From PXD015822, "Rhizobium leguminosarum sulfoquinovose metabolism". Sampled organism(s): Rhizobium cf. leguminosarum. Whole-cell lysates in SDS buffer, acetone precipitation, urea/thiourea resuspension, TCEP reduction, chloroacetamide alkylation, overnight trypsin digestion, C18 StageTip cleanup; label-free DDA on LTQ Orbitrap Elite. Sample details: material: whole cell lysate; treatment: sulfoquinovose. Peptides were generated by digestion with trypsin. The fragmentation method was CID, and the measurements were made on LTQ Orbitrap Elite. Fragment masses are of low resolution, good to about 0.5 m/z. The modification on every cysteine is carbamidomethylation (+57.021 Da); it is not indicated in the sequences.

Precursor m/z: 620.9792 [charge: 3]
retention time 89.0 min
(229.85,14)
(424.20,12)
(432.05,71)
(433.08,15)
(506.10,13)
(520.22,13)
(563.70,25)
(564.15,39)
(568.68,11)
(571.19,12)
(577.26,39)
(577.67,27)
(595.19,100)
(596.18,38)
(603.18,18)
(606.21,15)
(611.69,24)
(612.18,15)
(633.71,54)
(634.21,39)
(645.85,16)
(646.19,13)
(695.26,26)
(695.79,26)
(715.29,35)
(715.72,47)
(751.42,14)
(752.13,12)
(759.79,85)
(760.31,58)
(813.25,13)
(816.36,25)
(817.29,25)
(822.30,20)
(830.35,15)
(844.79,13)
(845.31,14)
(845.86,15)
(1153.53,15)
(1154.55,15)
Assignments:
432.05 y4
595.19 y5 +Y
822.30 y7 +NI
645.85 y11++
695.79 y12++ +V
759.79 y13++ +E
816.36 y14++ +L
845.31 y15++ +G
563.70 y15+++
229.85 b3 +DGG
571.19 b6 +LEV
520.22 b10++
1153.53 b11 +N
577.26 b11++
633.71 b12++ +I
715.72 b13++ +Y
568.68 b11-NH3++ or b11-H2O++
433.08 y4 isotope
596.18 y5 isotope
Suggested sequence: DGGLEVAHLFNIYGAER, near certain, 99%
PTMs: none; Molecular formula: C83H125N23O26; Calculated monoisotopic mass: 1859.9166 Da; Precursor mass error: -0.5 ppm; Residues the ladder does not order: D1-G2, A7-F10, G14-R17